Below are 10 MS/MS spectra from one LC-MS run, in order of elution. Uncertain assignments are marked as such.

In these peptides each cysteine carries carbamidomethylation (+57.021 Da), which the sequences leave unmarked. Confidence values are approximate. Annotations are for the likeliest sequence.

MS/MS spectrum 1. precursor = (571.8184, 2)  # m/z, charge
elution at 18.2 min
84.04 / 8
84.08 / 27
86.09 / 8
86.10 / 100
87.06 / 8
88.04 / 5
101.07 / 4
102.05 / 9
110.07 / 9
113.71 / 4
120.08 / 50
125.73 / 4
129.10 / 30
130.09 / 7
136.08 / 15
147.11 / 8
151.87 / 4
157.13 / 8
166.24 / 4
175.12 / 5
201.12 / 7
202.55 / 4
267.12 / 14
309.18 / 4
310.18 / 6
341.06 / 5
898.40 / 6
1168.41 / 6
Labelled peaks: none made
Possible peptides: unknown
Measured neutral mass: 1141.622 Da

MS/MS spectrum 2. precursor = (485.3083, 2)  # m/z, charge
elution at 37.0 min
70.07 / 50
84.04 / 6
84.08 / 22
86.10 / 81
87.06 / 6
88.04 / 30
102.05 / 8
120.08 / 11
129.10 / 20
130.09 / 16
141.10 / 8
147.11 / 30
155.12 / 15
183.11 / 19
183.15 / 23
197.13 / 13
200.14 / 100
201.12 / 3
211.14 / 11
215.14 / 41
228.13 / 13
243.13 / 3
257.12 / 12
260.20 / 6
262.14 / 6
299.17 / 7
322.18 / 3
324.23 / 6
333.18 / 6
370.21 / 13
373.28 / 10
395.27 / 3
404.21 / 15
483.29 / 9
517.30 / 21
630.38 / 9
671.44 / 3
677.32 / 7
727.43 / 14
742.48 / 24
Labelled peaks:
* 147.11 = y1
* 260.20 = y2
* 373.28 = y3
* 671.44 = y6
* 742.48 = y7
* 228.13 = b2
* 299.17 = b3
* 129.10 = y1-H2O
* 130.09 = y1-NH3
* 87.06 = a1
* 200.14 = a2
* 257.12 = int(ANA)
* 370.21 = int(IANA)
* 84.08 = imm K-NH3
* 86.10 = imm L/I
Possible peptides: {"NIANAILIK": "70%"}
Measured neutral mass: 968.602 Da
Likely interfering peptide: ELPLLAADK (2+, m/z 485.28): b2 243.13, y2 262.14, y3 333.18, y4 404.21, y5 517.30, y6 630.38, y7 727.43

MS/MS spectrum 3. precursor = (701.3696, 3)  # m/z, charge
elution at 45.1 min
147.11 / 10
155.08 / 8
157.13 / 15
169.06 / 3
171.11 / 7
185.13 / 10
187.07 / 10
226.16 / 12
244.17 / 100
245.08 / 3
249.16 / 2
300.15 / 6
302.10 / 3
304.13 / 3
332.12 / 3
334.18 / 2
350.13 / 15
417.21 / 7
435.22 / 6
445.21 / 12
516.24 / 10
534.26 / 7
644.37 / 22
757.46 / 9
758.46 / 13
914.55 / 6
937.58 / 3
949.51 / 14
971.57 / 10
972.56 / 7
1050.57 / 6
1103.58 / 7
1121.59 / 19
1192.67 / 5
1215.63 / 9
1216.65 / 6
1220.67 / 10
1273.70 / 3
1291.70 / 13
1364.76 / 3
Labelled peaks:
* 147.11 = y1
* 244.17 = y2
* 937.58 = y8
* 187.07 = b2
* 350.13 = b3
* 534.26 = b5
* 226.16 = y2-H2O
* 1220.67 = y11-NH3
* 949.51 = y17-H2O++
* 169.06 = b2-H2O
* 332.12 = b3-H2O
* 445.21 = b4-H2O
* 516.24 = b5-H2O
* 157.13 = int(LA-CO)
* 185.13 = int(LA)
* 300.15 = int(GEI)
* 334.18 = int(GYL)
Possible peptides: {"EGYLAIAM(ox)NGEIVLRPDPK": "90%"}
Bonds covered: 6 of 18; Source protein: Neuraminyllactose-binding hemagglutinin (AA973_02690, A0A1A9H819); Location: 116-134; Organism: Helicobacter pylori; Measured neutral mass: 2101.087 Da

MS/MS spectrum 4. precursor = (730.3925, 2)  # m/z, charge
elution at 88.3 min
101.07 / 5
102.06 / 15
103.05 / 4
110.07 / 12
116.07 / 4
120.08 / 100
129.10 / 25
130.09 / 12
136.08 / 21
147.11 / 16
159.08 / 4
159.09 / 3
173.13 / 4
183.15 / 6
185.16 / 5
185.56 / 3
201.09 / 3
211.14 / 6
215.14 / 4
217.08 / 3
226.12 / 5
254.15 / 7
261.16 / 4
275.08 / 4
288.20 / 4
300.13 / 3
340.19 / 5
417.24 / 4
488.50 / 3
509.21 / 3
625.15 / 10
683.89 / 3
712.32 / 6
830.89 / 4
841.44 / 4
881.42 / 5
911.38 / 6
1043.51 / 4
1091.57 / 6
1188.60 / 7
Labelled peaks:
* 147.11 = y1
* 261.16 = y2
* 881.42 = y8
* 1091.57 = y10
* 1188.60 = y11
* 159.08 = b2
* 129.10 = y1-H2O
* 130.09 = y1-NH3
* 254.15 = b3-H2O
* 183.15 = int(IP-CO)
* 211.14 = int(IP)
* 340.19 = int(PLE)
* 102.06 = imm E
* 120.08 = imm F
Possible peptides: {"ASIPPLEVSAFSNK": "75%"}
Measured neutral mass: 1458.770 Da

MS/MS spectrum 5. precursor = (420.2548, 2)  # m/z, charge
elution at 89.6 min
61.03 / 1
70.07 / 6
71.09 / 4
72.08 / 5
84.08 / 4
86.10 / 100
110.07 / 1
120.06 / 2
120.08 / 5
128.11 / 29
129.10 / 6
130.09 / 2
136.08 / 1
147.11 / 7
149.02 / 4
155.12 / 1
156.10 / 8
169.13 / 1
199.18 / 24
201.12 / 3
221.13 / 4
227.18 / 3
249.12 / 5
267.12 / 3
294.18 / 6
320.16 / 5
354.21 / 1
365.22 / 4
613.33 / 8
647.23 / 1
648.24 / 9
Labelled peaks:
* 147.11 = y1
* 294.18 = y2
* 365.22 = y3
* 613.33 = y5
* 227.18 = b2
* 129.10 = y1-H2O
* 130.09 = y1-NH3
* 199.18 = a2
* 221.13 = int(TF-CO)
* 249.12 = int(TF)
* 320.16 = int(TFA)
* 84.08 = imm K-NH3
* 86.10 = imm L/I
* 120.08 = imm F
Possible peptides: {"LITFAFK": "55%"}
Measured neutral mass: 838.495 Da

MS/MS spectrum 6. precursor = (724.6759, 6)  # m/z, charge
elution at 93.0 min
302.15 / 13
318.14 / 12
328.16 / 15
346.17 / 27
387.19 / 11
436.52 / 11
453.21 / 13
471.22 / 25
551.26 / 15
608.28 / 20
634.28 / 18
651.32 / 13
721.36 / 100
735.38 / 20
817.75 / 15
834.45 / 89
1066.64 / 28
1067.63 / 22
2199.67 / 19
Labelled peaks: none made
Possible peptides: none found
Measured neutral mass: 4342.012 Da

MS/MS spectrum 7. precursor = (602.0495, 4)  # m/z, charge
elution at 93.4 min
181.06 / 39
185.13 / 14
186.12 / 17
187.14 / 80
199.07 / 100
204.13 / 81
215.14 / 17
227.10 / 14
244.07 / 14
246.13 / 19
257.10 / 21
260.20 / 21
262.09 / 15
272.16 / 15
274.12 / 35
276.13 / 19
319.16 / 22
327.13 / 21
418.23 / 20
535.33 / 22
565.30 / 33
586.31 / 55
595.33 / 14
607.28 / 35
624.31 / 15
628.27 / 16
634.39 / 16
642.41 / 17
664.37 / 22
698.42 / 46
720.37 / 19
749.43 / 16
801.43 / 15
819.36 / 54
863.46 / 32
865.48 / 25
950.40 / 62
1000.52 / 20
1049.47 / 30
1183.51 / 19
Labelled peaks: none made
Possible peptides: unassigned
Measured neutral mass: 2404.169 Da

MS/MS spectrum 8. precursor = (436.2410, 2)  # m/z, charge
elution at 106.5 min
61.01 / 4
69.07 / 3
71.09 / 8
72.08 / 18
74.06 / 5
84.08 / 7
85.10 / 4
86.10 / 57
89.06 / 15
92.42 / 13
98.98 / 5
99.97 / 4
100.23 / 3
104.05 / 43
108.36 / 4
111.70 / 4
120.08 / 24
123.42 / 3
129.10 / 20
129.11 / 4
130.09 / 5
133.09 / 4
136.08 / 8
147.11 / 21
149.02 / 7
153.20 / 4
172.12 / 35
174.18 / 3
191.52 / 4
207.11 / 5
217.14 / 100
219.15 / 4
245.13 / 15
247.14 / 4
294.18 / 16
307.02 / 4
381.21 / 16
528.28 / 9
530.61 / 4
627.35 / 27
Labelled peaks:
* 147.11 = y1
* 294.18 = y2
* 381.21 = y3
* 528.28 = y4
* 627.35 = y5
* 245.13 = b2
* 129.10 = y1-H2O
* 130.09 = y1-NH3
* 217.14 = a2
* 219.15 = int(VF-CO)
* 247.14 = int(VF)
* 72.08 = imm V
* 84.08 = imm K-NH3
* 86.10 = imm L/I
* 104.05 = imm M
* 120.08 = imm F
Possible peptides: {"MIVFSFK": "85%"}
Bonds covered: 5 of 6; Source protein: Flagellar motor switch protein FliN (fliY, A0ABD7CBP2); Location: 143-149; Organism: Helicobacter pylori; Measured neutral mass: 870.467 Da

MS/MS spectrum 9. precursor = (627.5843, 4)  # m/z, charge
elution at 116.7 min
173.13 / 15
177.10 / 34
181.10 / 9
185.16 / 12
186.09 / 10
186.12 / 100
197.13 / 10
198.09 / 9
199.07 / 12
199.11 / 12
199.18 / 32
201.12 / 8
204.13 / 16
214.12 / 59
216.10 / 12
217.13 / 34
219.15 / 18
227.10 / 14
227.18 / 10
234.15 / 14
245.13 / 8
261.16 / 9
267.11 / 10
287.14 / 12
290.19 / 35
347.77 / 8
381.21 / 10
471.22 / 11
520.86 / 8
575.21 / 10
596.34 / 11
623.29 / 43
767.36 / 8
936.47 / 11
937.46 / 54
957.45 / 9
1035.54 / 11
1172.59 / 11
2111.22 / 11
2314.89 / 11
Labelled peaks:
* 204.13 = y2
* 261.16 = y3
* 936.47 = y9
* 1035.54 = y10
* 1172.59 = y11
* 214.12 = b2
* 186.12 = a2
Possible peptides: {"NVVFGGQVGIGGHLHVGEFTQIGGK": "90%"}
Bonds covered: 6 of 24; Source protein: UDP-3-O-acylglucosamine N-acyltransferase (lpxD, O24991); Location: 258-282; Organism: Helicobacter pylori; Measured neutral mass: 2506.308 Da

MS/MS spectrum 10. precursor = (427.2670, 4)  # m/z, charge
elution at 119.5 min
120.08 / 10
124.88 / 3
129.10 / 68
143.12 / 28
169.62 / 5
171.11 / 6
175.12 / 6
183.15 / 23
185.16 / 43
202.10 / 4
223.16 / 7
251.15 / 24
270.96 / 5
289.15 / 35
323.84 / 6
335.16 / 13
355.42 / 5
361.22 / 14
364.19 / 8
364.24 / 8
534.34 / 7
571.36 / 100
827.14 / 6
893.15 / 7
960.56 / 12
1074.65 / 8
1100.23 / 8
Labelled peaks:
* 175.12 = y1
* 361.22 = y3
* 571.36 = y5
* 960.56 = y8
* 185.16 = a2
* 364.24 = int(IIH)
* 120.08 = imm F
Possible peptides: {"VLGIIHLNFKPIVSR": "80%"}
Measured neutral mass: 1705.039 Da

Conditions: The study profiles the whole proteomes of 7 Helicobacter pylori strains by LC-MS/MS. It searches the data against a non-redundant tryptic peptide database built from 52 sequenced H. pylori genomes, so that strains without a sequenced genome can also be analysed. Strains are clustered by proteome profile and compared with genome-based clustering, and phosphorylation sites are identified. Recorded for this sample: organism: Helicobacter pylori. Proteins were digested with trypsin.